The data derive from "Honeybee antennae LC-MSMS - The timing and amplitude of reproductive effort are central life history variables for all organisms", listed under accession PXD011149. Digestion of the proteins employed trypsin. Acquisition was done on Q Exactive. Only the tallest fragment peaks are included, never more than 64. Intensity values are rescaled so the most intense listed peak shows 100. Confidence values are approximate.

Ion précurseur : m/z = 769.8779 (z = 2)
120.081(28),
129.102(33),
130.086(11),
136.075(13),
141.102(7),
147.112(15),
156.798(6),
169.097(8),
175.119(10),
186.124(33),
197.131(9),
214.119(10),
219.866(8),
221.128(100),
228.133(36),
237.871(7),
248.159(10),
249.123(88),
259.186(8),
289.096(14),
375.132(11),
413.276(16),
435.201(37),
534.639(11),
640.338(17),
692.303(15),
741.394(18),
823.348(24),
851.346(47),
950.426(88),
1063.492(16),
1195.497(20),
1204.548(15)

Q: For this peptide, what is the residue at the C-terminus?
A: K, that is, lysine.

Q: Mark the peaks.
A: 120.081 (immonium F) | 129.102 (y1-H2O) | 130.086 (y1-NH3) | 147.112 (y1) | 221.128 (a2) | 228.133 (int. VQ) | 249.123 (b2) | 289.096 (int. C[Carbamidomethyl]Q) | 435.201 (y3) | 851.346 (y6) | 1063.492 (y8)

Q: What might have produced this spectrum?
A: TFVQIVC[Carbamidomethyl]QQC[Carbamidomethyl]QK (confidence 0.99)

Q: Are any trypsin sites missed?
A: The peptide contains none.

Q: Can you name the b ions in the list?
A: b2.

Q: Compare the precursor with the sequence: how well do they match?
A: The calculated value is m/z 769.8763, and the resulting error is +2.0 ppm.

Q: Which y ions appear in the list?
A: y1, y3, y6 and y8.